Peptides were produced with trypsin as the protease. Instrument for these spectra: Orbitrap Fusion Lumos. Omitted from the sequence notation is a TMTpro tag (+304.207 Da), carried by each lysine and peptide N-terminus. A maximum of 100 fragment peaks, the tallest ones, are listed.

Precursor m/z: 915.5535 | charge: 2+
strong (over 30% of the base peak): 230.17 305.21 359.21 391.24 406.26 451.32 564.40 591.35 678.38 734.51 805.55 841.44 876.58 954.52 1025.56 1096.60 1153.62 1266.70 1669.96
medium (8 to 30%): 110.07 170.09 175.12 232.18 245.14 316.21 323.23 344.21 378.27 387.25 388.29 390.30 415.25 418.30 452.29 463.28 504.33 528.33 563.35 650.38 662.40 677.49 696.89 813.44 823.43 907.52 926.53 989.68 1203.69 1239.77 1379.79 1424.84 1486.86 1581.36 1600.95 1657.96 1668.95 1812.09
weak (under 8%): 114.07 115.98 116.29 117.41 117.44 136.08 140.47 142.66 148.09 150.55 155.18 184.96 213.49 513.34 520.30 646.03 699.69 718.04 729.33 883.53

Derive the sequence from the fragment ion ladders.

The precursor appears at m/z 915.5535 with charge 2+; its neutral mass is 1829.092 Da.

y series from the C-terminal end, starting value H2O + H+ (19.018):
y1 451.32: +432.30 = K(+304.21)
y2 564.40: +113.08 = L/I
y3 677.49: +113.09 = L/I
y4 734.51: +57.02 = G
y5 805.55: +71.04 = A
y6 876.58: +71.03 = A
y7 989.68: +113.10 = L/I
y9 1239.77: +250.09 = a gap that fits C + F, or S + Y (order open)
y11 1424.84: +185.07 = a gap that fits A + N, or G + Q (order open)
Remaining mass between the last y ion and MH+: 405.26 = T with the terminal +304.21

b ladder (N-terminus first), start = proton (1.007):
b1 406.26: +405.25 = T with the terminal +304.21
b2 463.28: +57.02 = G
b3 591.35: +128.07 = Q
b4 678.38: +87.03 = S
b5 841.44: +163.06 = Y
b6 954.52: +113.08 = L/I
b7 1025.56: +71.04 = A
b8 1096.60: +71.04 = A
b9 1153.62: +57.02 = G
b10 1266.70: +113.08 = L/I
b11 1379.79: +113.09 = L/I
Step from the last b ion to MH+ less water: 432.30 = K(+304.21)

So the match is TGQSYLAAGLLK, and its mass works out to 1829.091 Da. The masses do not tell L from I, so that choice is not read from the ladders.

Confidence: near certain
Peak annotations: imm Y = 136.08, intact tag = 305.21, a1+ = 378.27, b1+ = 406.26, y1+ = 451.32, b2+ = 463.28, a3+ = 563.35, y2+ = 564.40, b3+ = 591.35, a4+ = 650.38, y3+ = 677.49, b4+ = 678.38, y4+ = 734.51, y5+ = 805.55, a5+ = 813.44, b5-H2O+ = 823.43, b5+ = 841.44, y6+ = 876.58, a6+ = 926.53, b6+ = 954.52, y7+ = 989.68, b7+ = 1025.56, b8+ = 1096.60, b9+ = 1153.62, y9+ = 1239.77, b10+ = 1266.70, b11+ = 1379.79, y11+ = 1424.84